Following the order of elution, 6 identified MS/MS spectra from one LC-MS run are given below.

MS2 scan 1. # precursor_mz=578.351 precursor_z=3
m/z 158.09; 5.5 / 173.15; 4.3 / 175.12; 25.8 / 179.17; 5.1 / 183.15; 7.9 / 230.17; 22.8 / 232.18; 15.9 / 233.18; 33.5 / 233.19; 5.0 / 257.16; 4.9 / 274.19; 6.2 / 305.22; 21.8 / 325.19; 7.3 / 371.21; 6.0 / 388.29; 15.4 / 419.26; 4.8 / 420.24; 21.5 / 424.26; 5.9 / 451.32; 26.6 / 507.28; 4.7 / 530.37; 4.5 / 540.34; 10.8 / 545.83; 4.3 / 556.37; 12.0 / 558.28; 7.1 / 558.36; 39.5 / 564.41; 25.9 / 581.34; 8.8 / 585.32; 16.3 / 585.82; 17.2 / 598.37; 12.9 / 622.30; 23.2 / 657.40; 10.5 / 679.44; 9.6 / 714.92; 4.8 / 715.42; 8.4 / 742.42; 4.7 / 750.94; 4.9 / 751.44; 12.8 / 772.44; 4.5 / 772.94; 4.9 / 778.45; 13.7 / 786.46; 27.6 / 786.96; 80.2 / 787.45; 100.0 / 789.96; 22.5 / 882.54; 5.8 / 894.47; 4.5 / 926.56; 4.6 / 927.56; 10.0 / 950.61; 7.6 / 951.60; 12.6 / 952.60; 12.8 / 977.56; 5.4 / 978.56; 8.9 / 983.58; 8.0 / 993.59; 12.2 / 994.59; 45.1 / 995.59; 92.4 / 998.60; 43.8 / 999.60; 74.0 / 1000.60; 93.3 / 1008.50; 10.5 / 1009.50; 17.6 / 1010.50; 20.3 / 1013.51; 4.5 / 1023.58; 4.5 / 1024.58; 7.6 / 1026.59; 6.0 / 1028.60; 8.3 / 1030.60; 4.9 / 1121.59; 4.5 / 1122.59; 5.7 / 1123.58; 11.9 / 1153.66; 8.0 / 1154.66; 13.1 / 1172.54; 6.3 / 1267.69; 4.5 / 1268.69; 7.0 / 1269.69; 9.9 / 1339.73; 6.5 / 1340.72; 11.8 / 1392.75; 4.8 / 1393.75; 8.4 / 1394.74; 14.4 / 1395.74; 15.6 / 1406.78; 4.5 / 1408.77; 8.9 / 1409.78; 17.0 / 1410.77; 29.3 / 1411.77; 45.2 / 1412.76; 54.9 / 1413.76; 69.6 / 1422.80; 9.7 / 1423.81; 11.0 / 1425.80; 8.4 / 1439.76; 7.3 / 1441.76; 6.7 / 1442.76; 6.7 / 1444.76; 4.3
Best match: [TMTpro]-DSDK[TMTpro]DLK[TMTpro] (confidence 90%)
Cleavages seen: 6 of 6 | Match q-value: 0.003 | Organism: Mus musculus
What each peak is: 451.32 is y1 | 564.41 is y2 | 679.44 is y3 | 556.37 is y4++ | 657.40 is y6++ | 420.24 is b1 | 507.28 is b2 | 622.30 is b3 | 585.32 is b5++ | 305.22 is cleaved tag | 585.82 is b5++ isotope

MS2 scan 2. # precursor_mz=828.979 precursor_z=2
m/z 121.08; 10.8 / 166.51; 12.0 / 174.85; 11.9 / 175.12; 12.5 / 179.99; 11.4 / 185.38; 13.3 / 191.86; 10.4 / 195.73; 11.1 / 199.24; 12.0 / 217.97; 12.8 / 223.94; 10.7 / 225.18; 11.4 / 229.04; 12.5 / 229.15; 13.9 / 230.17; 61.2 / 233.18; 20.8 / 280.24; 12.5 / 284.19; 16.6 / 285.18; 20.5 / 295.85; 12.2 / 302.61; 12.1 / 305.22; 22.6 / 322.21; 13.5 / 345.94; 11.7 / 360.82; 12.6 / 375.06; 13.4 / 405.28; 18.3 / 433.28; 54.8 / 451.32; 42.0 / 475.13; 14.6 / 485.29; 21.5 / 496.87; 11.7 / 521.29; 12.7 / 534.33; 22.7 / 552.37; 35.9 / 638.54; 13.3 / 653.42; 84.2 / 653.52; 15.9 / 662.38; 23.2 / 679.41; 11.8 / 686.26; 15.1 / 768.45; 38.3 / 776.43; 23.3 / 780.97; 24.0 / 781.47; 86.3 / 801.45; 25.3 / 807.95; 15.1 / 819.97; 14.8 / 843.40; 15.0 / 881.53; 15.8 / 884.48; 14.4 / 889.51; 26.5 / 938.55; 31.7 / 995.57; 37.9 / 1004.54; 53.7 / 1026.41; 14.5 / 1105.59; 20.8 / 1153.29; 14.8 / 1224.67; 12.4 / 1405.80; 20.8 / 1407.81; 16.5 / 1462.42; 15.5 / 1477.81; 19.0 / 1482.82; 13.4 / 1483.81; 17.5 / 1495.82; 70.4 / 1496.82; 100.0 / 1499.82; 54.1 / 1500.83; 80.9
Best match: [TMTpro]-GATQGGLDTTK[TMTpro] (confidence 99%)
Cleavages seen: 9 of 10 | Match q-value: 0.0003 | Organism: Mus musculus
What each peak is: 451.32 is y1 | 552.37 is y2 | 653.42 is y3 | 768.45 is y4 | 881.53 is y5 | 938.55 is y6 | 995.57 is y7 | 1224.67 is y9 | 433.28 is b2 | 534.33 is b3 | 662.38 is b4 | 776.43 is b6 | 889.51 is b7 | 1004.54 is b8 | 1105.59 is b9 | 405.28 is a2 | 819.97 is parent-H2O++ | 305.22 is cleaved tag

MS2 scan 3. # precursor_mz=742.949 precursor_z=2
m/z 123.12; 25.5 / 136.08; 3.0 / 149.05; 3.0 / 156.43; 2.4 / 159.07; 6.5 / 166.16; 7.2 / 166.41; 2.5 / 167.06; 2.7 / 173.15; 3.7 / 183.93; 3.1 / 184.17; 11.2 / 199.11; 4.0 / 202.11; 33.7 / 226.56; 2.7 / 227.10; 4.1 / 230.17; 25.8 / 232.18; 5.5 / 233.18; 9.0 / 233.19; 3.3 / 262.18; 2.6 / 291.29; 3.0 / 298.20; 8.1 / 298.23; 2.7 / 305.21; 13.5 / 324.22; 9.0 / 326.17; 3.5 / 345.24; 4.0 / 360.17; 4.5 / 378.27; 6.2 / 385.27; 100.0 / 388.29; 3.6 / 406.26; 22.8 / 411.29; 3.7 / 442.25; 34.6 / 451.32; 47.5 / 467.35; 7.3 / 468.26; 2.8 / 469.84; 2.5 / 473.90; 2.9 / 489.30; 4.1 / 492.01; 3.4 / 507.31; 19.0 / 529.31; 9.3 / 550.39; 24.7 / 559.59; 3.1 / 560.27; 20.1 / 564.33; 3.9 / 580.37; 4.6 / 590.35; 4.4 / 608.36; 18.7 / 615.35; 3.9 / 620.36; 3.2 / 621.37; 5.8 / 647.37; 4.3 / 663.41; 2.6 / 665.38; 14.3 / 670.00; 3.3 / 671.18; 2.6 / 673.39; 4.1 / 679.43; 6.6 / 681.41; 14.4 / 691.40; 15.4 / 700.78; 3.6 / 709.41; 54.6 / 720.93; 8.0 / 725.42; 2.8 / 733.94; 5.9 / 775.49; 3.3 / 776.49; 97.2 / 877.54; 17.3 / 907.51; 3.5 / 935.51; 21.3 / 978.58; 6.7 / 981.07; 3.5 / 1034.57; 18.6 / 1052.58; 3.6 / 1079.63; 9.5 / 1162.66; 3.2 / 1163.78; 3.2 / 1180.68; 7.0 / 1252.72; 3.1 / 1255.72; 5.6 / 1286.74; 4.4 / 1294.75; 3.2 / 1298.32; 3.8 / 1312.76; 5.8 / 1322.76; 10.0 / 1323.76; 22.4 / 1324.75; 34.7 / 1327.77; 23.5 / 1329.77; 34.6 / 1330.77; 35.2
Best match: [TMTpro]-TTTTPEVK[TMTpro] (confidence 99%)
Cleavages seen: 7 of 7 | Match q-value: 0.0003 | Organism: Mus musculus
What each peak is: 451.32 is y1 | 550.39 is y2 | 679.43 is y3 | 776.49 is y4 | 877.54 is y5 | 978.58 is y6 | 1079.63 is y7 | 406.26 is b1 | 507.31 is b2 | 608.36 is b3 | 709.41 is b4 | 935.51 is b6 | 1034.57 is b7 | 489.30 is b2-H2O | 590.35 is b3-H2O | 691.40 is b4-H2O | 378.27 is a1 | 580.37 is a3 | 681.41 is a4 | 907.51 is a6 | 733.94 is parent-H2O++ | 326.17 is int(PEV) | 305.21 is cleaved tag

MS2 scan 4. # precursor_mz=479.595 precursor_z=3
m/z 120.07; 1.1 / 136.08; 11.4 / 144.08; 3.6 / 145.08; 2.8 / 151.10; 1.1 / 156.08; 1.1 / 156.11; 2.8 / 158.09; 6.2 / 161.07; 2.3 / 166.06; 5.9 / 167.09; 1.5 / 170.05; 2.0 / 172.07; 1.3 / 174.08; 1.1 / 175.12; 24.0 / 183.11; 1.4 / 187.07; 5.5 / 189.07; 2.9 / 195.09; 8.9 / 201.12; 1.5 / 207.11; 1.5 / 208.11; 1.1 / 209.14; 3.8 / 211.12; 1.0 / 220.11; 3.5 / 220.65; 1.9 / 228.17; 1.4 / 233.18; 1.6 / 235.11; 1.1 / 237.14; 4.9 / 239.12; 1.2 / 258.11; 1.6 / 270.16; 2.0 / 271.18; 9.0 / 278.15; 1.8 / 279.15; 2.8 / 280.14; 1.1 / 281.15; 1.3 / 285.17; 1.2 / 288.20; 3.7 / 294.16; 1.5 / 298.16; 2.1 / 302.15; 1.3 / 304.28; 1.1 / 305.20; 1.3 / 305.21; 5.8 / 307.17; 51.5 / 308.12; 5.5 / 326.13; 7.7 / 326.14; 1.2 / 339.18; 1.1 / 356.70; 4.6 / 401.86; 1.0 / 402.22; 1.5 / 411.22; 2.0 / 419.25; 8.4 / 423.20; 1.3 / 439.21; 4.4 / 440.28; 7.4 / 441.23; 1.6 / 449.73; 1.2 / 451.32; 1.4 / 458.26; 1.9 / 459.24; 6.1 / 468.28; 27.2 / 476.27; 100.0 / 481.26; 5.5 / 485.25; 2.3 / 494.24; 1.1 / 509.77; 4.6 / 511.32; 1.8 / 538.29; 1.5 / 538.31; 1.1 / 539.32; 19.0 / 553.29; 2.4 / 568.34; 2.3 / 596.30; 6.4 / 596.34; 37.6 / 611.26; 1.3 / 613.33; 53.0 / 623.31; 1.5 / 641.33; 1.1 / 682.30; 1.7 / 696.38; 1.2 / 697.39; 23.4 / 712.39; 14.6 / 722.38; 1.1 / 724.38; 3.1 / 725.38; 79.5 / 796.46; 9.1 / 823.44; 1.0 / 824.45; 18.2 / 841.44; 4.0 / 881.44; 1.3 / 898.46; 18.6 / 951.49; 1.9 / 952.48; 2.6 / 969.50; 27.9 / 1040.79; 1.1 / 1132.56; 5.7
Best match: [TMTpro]-YAGEVHGMIR (confidence 99%)
Cleavages seen: 9 of 9 | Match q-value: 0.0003 | Organism: Mus musculus
What each peak is: 175.12 is y1 | 288.20 is y2 | 419.25 is y3 | 476.27 is y4 | 613.33 is y5 | 307.17 is y5++ | 712.39 is y6 | 356.70 is y6++ | 841.44 is y7 | 281.15 is y7+++ | 898.46 is y8 | 449.73 is y8++ | 969.50 is y9 | 485.25 is y9++ | 468.28 is b1 | 539.32 is b2 | 596.34 is b3 | 725.38 is b4 | 824.45 is b5 | 481.26 is b6++ | 509.77 is b7++ | 158.09 is y1-NH3 | 271.18 is y2-NH3 | 402.22 is y3-NH3 | 458.26 is y4-H2O | 459.24 is y4-NH3 | 596.30 is y5-NH3 | 881.44 is y8-NH3 | 951.49 is y9-H2O | 952.48 is y9-NH3 | 440.28 is a1 | 511.32 is a2 | 568.34 is a3 | 697.39 is a4 | 796.46 is a5 | 161.07 is int(GM-CO) | 167.09 is int(HG-CO) | 187.07 is int(GE) | 189.07 is int(GM) | 195.09 is int(HG) | 209.14 is int(VH-CO) | 237.14 is int(VH) | 258.11 is int(AGE) | 294.16 is int(VHG) | 302.15 is int(GMI) | 326.13 is int(HGM) | 423.20 is int(GEVH) | 439.21 is int(HGMI) | 136.08 is immonium Y | 305.21 is cleaved tag

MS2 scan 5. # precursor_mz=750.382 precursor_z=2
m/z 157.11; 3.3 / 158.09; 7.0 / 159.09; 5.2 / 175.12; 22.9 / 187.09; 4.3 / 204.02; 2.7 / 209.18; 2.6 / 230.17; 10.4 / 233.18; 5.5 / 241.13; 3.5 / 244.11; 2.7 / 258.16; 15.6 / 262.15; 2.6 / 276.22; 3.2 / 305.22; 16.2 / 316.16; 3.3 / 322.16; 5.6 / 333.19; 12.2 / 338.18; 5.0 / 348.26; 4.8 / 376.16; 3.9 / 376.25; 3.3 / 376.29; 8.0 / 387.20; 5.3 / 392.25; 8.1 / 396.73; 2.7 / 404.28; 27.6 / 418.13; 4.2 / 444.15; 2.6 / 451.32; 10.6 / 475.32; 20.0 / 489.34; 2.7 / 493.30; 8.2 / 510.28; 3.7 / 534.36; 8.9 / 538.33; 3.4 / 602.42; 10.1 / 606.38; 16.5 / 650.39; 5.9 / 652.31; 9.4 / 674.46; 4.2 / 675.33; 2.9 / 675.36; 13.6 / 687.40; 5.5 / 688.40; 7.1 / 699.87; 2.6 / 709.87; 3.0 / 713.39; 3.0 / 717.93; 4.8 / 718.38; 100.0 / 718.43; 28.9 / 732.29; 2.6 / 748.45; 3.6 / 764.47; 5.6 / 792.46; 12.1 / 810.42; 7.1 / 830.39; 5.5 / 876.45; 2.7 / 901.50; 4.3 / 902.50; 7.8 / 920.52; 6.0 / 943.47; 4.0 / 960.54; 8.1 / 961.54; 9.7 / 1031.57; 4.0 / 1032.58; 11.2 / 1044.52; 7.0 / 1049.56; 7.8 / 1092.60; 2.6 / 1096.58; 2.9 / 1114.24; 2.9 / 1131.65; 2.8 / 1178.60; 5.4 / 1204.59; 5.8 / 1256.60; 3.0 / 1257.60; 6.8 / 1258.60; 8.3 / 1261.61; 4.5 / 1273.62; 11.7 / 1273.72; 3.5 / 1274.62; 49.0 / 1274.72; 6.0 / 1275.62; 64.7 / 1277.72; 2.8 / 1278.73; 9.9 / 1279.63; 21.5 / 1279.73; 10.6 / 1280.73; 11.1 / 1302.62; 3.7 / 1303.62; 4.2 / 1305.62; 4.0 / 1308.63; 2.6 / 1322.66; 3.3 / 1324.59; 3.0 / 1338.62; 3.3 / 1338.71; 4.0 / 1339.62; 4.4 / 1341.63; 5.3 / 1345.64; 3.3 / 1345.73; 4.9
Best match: [TMTpro]-STLWQEEM[Oxidation]R (confidence 90%)
Cleavages seen: 8 of 8 | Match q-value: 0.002
What each peak is: 175.12 is y1 | 322.16 is y2 | 392.25 is b1 | 493.30 is b2 | 606.38 is b3 | 792.46 is b4 | 920.52 is b5 | 1049.56 is b6 | 1178.60 is b7 | 157.11 is y1-H2O | 158.09 is y1-NH3 | 258.16 is y2-CH4SO | 387.20 is y3-CH4SO | 830.39 is y6-CH4SO | 943.47 is y7-CH4SO | 1044.52 is y8-CH4SO | 902.50 is b5-H2O | 764.47 is a4 | 718.38 is parent-CH4SO++ | 159.09 is immonium W | 305.22 is cleaved tag

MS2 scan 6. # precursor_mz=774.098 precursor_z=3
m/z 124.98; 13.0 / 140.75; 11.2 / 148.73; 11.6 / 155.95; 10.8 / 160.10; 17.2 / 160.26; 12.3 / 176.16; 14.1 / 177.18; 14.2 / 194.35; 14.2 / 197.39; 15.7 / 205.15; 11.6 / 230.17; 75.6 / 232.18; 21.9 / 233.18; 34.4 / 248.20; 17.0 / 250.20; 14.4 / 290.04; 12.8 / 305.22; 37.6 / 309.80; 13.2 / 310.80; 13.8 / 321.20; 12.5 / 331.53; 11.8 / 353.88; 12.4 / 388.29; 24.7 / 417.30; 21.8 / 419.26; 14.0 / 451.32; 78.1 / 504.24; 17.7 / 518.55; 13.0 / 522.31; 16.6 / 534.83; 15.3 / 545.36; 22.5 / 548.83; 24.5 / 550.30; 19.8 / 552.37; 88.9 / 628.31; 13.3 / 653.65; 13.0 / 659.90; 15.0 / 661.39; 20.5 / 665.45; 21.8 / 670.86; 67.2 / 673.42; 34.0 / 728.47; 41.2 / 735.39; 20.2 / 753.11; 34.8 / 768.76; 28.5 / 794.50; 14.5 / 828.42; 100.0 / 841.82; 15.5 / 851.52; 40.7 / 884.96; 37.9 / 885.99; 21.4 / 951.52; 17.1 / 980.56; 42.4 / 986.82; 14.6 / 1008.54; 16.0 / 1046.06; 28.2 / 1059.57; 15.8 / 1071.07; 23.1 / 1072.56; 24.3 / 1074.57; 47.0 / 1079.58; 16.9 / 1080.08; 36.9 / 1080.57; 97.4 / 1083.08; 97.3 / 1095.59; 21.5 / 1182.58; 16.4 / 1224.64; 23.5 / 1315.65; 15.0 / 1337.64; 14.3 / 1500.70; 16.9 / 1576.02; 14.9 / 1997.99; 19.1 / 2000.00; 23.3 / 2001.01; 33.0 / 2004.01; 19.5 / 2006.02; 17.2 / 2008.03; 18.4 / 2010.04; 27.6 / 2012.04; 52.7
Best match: [TMTpro]-NMNK[TMTpro]EDEGEITK[TMTpro] (confidence 99%)
Cleavages seen: 10 of 11 | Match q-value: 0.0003 | Organism: Mus musculus
What each peak is: 451.32 is y1 | 552.37 is y2 | 665.45 is y3 | 794.50 is y4 | 851.52 is y5 | 980.56 is y6 | 1095.59 is y7 | 1224.64 is y8 | 885.99 is y10++ | 951.52 is y11++ | 419.26 is b1 | 550.30 is b2 | 548.83 is b4++ | 670.86 is b6++ | 735.39 is b7++ | 828.42 is b9++ | 884.96 is b10++ | 522.31 is a2 | 305.22 is cleaved tag

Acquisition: Organism of origin: Mus musculus. The study examines how protein solubility changes in the mouse hippocampus during aging, profiling soluble and insoluble protein fractions. Samples from different ages and fractions were labelled with 18-plex TMT, pooled, and fractionated by basic pH reverse phase chromatography, so each run holds all conditions. Sample details: run type: fraction series; material: hippocampus; fraction: 40. Digest: trypsin. Instrument: Orbitrap Exploris 480 (fragmentation by HCD).